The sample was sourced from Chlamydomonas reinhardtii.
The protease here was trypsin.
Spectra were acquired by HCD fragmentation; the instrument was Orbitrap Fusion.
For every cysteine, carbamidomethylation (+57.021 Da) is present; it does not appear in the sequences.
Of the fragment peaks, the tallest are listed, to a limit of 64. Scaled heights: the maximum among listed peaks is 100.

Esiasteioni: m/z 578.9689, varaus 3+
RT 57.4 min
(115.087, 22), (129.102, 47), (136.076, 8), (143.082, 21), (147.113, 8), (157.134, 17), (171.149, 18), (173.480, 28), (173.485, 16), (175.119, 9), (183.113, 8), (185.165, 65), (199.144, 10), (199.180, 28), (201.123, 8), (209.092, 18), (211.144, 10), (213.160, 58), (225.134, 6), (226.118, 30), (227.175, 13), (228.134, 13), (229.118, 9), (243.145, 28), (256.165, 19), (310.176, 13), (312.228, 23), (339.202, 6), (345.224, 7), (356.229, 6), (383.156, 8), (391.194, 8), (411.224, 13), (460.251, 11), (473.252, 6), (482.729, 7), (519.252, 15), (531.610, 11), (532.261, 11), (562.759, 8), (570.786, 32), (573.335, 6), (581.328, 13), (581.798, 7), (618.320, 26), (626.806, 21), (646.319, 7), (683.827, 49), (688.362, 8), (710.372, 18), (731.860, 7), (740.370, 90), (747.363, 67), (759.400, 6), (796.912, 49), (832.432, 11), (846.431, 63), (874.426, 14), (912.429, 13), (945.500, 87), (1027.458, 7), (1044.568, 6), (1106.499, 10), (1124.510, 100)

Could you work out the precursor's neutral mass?
From (m/z − 1.00728) × 3 we get 1733.885 Da.

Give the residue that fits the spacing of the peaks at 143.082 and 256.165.
A gap of 113.083 fits leucine or isoleucine (L/I), residue mass 113.084.

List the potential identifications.
* AAILNKPDSDEGLTYK (firm, 99%)

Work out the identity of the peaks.
a2: 115.087
y1-18: 129.102
imm(Y): 136.076
b2: 143.082
y1: 147.113
b3: 256.165
y2: 310.176
internal LNK: 356.229
y3: 411.224
y14^3: 531.610
y10^2: 562.759
y5: 581.328
y11^2: 626.806
y12^2: 683.827
y6: 710.372
y13-17^2: 731.860
y13^2: 740.370
y14^2: 796.912
y15^2: 832.432
y8: 912.429
y9: 1027.458
y10-18: 1106.499
y10: 1124.510